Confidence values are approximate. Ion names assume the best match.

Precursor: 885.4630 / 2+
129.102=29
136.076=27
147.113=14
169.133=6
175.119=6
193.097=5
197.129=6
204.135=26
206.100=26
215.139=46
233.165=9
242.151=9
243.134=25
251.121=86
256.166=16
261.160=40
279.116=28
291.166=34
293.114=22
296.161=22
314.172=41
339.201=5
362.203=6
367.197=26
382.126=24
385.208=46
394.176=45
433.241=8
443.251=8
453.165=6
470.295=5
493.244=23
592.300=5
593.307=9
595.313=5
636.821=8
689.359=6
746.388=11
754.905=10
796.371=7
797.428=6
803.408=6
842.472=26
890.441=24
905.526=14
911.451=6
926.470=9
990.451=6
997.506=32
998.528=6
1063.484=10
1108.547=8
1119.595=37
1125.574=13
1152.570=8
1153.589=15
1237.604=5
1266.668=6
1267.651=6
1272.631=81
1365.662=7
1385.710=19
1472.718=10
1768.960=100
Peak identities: y1 +K 147.11 | y2 +G 204.14 | y3 +S 291.17 | y4 +A 362.20 | y5 +A 433.24 | y8 +NHL 797.43 | y9 +E 926.47 | y10 +A 997.51 | y11 +Q 1125.57 | y12 +F 1272.63 | y12++ 636.82 | y13 +I 1385.71 | b2 +EI 243.13 | b3 +A 314.17 | b4 +A 385.21 | y1-H2O 129.10 | y11-NH3 1108.55 | b3-H2O 296.16 | b4-H2O 367.20 | b16-H2O++ 803.41 | a2 215.14 | internal IAA 256.17
Top candidate: EIAAIFQAENHLAASGK, almost certain, 99%
PTMs: none | Theoretical neutral mass: 1768.9108 Da | Precursor error: +0.4 ppm | Backbone bonds with an ion: 13 of 16 | Source protein: Adenylosuccinate lyase (purB, A0A060HRD3) | Protein's organism: Nitrososphaera viennensis | Measured neutral mass: 1768.911 Da | Residues the ladder does not order: E1-I2, N10-L12

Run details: Species of origin: Nitrososphaera viennensis EN76. Biomass filtered, bead-beating lysis, TRIzol protein extraction, methanol/acetone wash, in-solution Lys-C/trypsin digestion, desalting; 0.5 µg peptides on EASY-Spray C18, label-free DDA HCD on Q Exactive Plus. Proteolysis: trypsin. MS instrument: Q Exactive Plus. The peak lists were processed by MaxQuant, which moves fragments of known charge to their 1+ m/z.